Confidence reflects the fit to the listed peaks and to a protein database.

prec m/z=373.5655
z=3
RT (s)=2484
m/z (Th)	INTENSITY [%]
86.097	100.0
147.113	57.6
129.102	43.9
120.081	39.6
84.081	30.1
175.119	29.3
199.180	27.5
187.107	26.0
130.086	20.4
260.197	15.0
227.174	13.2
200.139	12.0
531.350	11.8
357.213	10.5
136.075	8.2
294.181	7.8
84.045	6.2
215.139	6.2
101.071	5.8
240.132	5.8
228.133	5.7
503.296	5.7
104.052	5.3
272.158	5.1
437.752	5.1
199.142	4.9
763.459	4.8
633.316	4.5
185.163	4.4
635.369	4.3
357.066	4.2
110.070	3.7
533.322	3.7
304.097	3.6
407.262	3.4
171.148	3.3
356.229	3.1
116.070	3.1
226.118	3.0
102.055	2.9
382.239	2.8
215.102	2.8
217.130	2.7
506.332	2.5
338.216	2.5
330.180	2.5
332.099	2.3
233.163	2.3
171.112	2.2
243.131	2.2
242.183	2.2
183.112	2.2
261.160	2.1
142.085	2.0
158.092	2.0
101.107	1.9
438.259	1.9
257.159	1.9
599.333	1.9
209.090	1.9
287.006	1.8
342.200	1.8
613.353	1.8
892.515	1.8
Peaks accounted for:
* 84.045 = imm. E-H2O
* 84.081 = imm. K-NH3
* 86.097 = imm. L/I
* 101.107 = imm. K
* 102.055 = imm. E
* 120.081 = imm. F
* 129.102 = y(1)-H2O
* 130.086 = y(1)-NH3
* 147.113 = y(1)
* 199.180 = a(2)
* 215.139 = int(LE-CO)
* 227.174 = b(2)
* 233.163 = int(IF-CO)
* 243.131 = int(LE)
* 261.160 = int(IF)
* 294.181 = y(2)
* 342.200 = int(EVI)
* 357.213 = int(KEV)
* 382.239 = y(6)^2
* 407.262 = y(3)
* 437.752 = y(7)-H2O^2
* 503.296 = y(8)^2
* 506.332 = y(4)
* 613.353 = b(5)
* 635.369 = y(5)
* 763.459 = y(6)
* 892.515 = y(7)
Peptide call: LLEKEVIFK, 99%
Mass error: -0.0 ppm
Matched intensity: 67%
Bond coverage: 8 of 8
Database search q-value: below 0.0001
Neutral mass: 1117.675 Da
Order taken from the database: none

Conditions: The sample was sourced from Maribacter sp. MAR_2009_72. The sample: strain: MAR_2009_72 (DSM 29384); material: cells; medium: HaHa_100V with 0.3 g/L casamino acids; treatment: galactose; dose: 2 g/L; time: harvest at OD600 0.25. The protease here was trypsin. Fragment spectra were generated by HCD and measured on Q Exactive HF.